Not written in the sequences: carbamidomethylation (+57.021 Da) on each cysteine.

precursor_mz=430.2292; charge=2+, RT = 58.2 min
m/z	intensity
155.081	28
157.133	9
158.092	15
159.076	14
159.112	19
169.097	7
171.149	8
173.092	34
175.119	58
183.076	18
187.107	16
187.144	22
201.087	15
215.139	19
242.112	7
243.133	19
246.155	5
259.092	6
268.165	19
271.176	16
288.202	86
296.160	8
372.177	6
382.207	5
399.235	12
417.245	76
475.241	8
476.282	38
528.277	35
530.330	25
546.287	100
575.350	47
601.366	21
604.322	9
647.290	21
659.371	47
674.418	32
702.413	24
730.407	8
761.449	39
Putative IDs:
1. EALEELR [99%]
Monoisotopic mass: 858.4447 Da
Precursor mass error: -1.0 ppm
Intensity explained: 58%
Bonds covered: 6 of 6
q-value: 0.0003
Order not fixed by the main ion series: none
Peaks accounted for:
* 175.12 = y1 +R
* 288.20 = y2 +L
* 417.25 = y3 +E
* 546.29 = y4 +E
* 659.37 = y5 +L
* 730.41 = y6 +A
* 201.09 = b2 +EA
* 158.09 = y1-NH3
* 271.18 = y2-NH3
* 399.24 = y3-H2O
* 528.28 = y4-H2O
* 183.08 = b2-H2O
* 296.16 = b3-H2O
* 173.09 = a2
* 215.14 = internal-LE-CO
* 243.13 = internal-LE
* 259.09 = internal-EE
* 372.18 = internal-LEE
Apparently also in the isolation window: VSVVSTIR (2+, m/z 430.76): b2 187.11, y4 476.28, y5 575.35, y6 674.42, y7 761.45

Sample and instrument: Species in the dataset: Alteromonas macleodii and Ruegeria pomeroyi DSS-3. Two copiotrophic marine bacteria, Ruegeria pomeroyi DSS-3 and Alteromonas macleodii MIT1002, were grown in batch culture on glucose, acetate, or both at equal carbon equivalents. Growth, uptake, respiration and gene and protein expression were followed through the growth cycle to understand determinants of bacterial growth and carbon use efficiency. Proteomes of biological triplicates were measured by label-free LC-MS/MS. Conditions of this sample: strain: DSS-3; material: cells; medium: acetate. The sample was digested using trypsin. The instrument in this experiment was Orbitrap Fusion.